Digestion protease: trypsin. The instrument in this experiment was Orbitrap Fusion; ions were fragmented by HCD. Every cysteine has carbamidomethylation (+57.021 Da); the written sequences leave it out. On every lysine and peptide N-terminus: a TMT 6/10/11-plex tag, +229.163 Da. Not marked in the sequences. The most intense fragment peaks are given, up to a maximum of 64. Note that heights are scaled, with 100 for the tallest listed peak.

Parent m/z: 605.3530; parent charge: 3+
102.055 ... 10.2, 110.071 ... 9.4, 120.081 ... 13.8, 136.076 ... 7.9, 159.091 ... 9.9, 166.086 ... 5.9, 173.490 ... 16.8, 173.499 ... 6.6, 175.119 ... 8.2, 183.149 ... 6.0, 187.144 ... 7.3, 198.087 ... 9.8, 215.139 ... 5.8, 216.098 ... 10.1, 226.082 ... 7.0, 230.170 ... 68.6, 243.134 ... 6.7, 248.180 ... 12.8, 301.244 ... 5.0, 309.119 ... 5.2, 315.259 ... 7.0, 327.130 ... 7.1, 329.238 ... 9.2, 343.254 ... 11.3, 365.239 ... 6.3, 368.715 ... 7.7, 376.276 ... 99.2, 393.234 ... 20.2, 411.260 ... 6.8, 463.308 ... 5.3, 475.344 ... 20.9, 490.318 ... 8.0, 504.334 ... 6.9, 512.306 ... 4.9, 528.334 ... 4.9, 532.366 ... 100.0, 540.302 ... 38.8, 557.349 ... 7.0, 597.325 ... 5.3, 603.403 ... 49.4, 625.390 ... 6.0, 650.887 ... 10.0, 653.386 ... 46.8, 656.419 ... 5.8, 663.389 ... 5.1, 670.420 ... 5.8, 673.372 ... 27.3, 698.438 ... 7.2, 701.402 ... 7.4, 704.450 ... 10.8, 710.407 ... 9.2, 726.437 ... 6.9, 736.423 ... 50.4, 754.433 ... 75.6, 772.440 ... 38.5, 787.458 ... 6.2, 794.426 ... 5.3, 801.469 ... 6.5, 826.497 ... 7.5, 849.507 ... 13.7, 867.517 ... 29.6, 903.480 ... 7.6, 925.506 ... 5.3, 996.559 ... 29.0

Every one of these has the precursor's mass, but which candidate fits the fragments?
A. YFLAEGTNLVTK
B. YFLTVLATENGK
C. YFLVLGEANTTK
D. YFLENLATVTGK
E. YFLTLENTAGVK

E - YFLTLENTAGVK.

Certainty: confident
Interpreted peaks: 102.055 (imm. E), 120.081 (imm. F), 136.076 (imm. Y), 187.144 (int. LT-CO), 198.087 (int. NT-H2O), 215.139 (int. LT), 216.098 (int. NT), 230.170 (whole tag), 243.134 (int. LE), 365.239 (a1), 376.276 (y1), 393.234 (b1), 475.344 (y2), 512.306 (a2), 532.366 (y3), 540.302 (b2), 603.403 (y4), 625.390 (a3), 653.386 (b3), 704.450 (y5), 726.437 (a4), 736.423 (b4-H2O), 754.433 (b4), 801.469 (y6-NH3), 849.507 (b5-H2O), 867.517 (b5), 996.559 (b6)